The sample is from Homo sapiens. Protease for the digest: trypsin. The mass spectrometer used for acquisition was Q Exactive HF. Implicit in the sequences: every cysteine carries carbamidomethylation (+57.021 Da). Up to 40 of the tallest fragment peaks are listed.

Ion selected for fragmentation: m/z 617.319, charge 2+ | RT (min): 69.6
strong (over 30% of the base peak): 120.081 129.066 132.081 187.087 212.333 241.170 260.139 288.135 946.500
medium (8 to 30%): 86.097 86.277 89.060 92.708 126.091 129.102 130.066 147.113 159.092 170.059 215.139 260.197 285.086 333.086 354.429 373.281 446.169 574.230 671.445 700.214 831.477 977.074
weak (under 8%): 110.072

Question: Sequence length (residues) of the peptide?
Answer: Length: 10 residues.

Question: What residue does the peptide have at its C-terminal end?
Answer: Lysine (K).

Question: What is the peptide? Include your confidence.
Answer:
  TWDCGLQILK | 99%

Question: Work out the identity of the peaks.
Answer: 86.10 imm. L/I, 129.10 y1-H2O, 147.11 y1, 159.09 imm. W, 260.14 a2, 260.20 y2, 288.14 b2, 333.09 internal DCG, 373.28 y3, 446.17 internal DCGL, 671.45 y6, 831.48 y7, 946.50 y8